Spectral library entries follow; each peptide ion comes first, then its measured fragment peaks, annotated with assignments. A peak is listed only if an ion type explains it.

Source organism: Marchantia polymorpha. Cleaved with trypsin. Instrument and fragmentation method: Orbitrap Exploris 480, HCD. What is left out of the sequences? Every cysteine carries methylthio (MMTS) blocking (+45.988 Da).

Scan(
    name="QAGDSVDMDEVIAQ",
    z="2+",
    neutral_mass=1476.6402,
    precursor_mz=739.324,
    mz=[130.0496, 147.0762, 200.1026, 201.0867, 218.1132, 245.0763, 331.1965, 355.1241, 442.1553, 491.1430, 541.2252, 655.2685, 656.2521, 673.2806, 901.3314, 919.3407, 1030.3750, 1048.3865, 1129.4427, 1147.4545],
    i=[493, 999, 77, 244, 778, 142, 53, 86, 94, 73, 64, 77, 130, 92, 80, 135, 178, 280, 107, 86],
    assignment=["y1-NH3", "y1", "b2", "y2-NH3", "y2", "int(DE)", "y3", "b4-NH3", "b5-NH3", "int(DMDE)", "b6-NH3", "b7-H2O", "b7-NH3", "b7", "b9-H2O", "b9", "b10-H2O", "b10", "b11-H2O", "b11"]
)
Assignment confidence: 0.99

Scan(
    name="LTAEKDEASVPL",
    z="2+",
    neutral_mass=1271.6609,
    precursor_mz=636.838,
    mz=[187.1440, 197.1283, 215.1387, 229.1543, 268.1649, 316.1141, 415.2184, 444.2072, 640.3358, 658.3402, 787.3818, 858.4178, 927.4394, 945.4524, 946.4611, 1016.5249, 1026.5101, 1044.5205],
    i=[25, 18, 31, 999, 21, 14, 16, 14, 13, 28, 24, 29, 38, 32, 32, 19, 34, 39],
    assignment=["a2", "b2-H2O", "b2", "y2", "b3-H2O", "int(DEA)", "b4", "int(AEKD)", "b6-H2O", "b6", "b7", "b8", "b9-H2O", "b9", "b9 iso1", "a10", "b10-H2O", "b10"]
)
Assignment confidence: 0.99

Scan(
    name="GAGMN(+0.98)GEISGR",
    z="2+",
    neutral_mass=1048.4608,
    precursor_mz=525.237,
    mz=[129.0657, 161.0740, 173.1285, 175.1186, 186.0870, 189.0684, 201.1230, 215.1387, 232.1403, 243.1335, 302.0975, 302.1456, 319.1717, 432.2558, 516.2322, 561.3001, 618.3195, 715.3346, 716.3220, 733.3463, 864.3866, 921.4075],
    i=[184, 128, 72, 70, 367, 39, 43, 162, 34, 55, 65, 41, 159, 134, 29, 73, 320, 50, 80, 999, 74, 131],
    assignment=["b2", "int(GM-CO)", "int(IS-CO)", "y1", "b3", "int(GM)", "int(IS)", "int(EI-CO)", "y2", "int(EI)", "int(N(+0.98)GE)", "y3-NH3", "y3", "y4", "precursor-H2O++", "y5", "y6", "y7-H2O", "y7-NH3", "y7", "y8", "y9"]
)
Assignment confidence: 0.99